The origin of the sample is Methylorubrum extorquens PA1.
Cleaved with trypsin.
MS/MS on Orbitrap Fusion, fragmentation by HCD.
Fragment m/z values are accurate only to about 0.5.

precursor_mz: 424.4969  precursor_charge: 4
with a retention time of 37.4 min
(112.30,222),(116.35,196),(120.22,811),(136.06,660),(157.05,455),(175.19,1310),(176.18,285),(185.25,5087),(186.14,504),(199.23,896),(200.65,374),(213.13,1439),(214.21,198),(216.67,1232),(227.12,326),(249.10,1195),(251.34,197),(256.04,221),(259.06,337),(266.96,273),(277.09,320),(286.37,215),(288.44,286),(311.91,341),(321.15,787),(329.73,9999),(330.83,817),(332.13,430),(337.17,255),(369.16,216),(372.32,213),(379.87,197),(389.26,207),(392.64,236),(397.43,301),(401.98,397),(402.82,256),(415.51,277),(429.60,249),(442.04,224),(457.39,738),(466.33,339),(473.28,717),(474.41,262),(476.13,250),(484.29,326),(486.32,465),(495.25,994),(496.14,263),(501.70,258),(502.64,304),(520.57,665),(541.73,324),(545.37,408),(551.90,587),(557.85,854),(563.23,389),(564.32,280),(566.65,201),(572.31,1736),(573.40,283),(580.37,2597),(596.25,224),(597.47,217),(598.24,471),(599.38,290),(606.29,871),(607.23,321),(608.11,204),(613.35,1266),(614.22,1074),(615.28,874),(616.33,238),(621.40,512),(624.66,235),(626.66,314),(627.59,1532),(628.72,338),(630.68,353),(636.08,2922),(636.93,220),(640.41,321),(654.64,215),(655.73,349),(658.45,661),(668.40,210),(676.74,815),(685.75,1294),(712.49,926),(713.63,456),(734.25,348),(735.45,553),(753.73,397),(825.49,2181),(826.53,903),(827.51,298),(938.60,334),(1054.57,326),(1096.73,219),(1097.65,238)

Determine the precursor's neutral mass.
1693.958 Da, the result of (m/z minus 1.00728) times 4.

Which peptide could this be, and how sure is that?
VILVGNLGRDPETRR
Confidence: 99%

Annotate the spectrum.
y1: 175.19
y3(2+): 216.67
y5: 658.45
y11(2+): 636.08
y12(2+): 685.75
y13(3+): 495.25
b2: 213.13
b6: 596.25
a2: 185.25
y8(3+) or y5(2+): 329.73
y12-H2O(2+) or y12-NH3(2+): 676.74

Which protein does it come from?
Single-stranded DNA-binding protein (ssb, A0A2N9AS97), residues 8 to 22 (not unique: other genes encoding it, 1).